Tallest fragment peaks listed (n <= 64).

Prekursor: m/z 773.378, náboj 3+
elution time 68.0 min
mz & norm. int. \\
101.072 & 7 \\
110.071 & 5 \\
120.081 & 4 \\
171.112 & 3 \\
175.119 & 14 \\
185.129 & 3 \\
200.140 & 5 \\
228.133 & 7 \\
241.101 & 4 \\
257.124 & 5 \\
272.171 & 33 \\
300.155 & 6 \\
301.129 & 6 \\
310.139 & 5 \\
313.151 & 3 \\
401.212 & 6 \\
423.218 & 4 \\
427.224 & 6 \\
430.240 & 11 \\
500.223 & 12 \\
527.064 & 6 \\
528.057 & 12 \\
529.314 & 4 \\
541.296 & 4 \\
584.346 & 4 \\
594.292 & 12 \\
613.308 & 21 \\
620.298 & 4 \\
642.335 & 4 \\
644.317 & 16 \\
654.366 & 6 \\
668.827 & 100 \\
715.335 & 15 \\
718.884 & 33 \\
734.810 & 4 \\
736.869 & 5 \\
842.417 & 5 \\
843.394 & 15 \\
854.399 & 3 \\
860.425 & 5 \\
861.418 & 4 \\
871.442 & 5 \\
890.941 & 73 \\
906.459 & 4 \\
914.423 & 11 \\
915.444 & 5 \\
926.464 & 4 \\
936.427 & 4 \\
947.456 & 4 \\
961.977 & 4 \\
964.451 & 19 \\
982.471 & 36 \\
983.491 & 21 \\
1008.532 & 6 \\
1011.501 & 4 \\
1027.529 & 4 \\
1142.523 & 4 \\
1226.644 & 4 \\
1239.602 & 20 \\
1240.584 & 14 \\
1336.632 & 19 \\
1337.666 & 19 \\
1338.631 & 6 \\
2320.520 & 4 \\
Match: HYAQLGPSQPPDLAQAQDEPR, 99%
Mods: none
Calculated monoisotopic mass: 2317.1087 Da
From protein: Transcriptional activator protein Pur-alpha (PURA, Q00577)
Taxon: Homo sapiens
Neutral mass: 2317.112 Da
Ions assigned:
668.827,y12++
982.471,b9+
272.171,y2+
613.308,b5+
1239.602,y11+
1336.632,y12+
964.451,b9-H2O+
715.335,y6+
843.394,y7+
175.119,y1+
500.223,b4+
914.423,y8+
101.072,immonium Q
301.129,b2+
401.212,y3+
300.155,internal DLA
310.139,internal PPD
110.071,immonium H
1027.529,y9+
620.298,y11++
185.129,internal LA
313.151,internal PSQ
171.112,internal LG

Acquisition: The sample was prepared from Homo sapiens. The sample: method: Q Exactive, LC-MS/MS. These are HCD spectra.